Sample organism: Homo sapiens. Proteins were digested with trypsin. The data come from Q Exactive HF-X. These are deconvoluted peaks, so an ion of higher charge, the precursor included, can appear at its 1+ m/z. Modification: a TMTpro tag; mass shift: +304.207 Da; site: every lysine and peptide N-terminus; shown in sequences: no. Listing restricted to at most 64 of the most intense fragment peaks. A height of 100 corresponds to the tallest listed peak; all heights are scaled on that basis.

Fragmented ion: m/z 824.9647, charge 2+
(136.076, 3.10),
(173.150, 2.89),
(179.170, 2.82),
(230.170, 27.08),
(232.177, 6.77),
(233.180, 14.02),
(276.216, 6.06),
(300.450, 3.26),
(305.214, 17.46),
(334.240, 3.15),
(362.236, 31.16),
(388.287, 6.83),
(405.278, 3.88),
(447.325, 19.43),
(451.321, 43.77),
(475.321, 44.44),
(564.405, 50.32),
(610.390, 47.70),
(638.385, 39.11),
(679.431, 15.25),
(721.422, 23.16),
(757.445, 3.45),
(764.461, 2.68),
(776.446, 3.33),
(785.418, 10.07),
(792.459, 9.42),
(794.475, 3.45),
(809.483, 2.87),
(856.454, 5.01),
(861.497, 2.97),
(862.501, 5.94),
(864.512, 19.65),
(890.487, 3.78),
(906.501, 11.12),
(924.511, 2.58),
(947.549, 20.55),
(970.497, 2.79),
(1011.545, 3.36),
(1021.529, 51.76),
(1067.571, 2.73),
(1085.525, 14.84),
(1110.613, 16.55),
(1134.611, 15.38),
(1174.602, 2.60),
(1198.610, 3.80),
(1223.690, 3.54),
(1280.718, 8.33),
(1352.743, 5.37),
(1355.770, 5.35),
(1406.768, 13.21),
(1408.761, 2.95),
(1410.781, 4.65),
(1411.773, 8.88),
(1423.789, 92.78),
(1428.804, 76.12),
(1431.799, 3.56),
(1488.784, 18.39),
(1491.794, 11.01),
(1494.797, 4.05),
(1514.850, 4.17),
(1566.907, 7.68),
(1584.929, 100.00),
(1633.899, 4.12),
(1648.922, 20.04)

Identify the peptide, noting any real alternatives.
#1 GLYM[+15.9949]ANDLK	0.99

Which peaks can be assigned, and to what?
451.321 → y1
564.405 → y2
679.431 → y3
864.512 → y5
1011.545 → y6
1174.602 → y7
362.236 → b1
475.321 → b2
638.385 → b3
785.418 → b4
856.454 → b5
970.497 → b6
1085.525 → b7
1198.610 → b8
776.446 → y4-NH3
947.549 → y6-CH4SO
1110.613 → y7-CH4SO
1223.690 → y8-CH4SO
721.422 → b4-CH4SO
792.459 → b5-CH4SO
906.501 → b6-CH4SO
1021.529 → b7-CH4SO
1134.611 → b8-CH4SO
334.240 → a1
447.325 → a2
610.390 → a3
1648.922 → precursor
136.076 → imm(Y)
305.214 → whole tag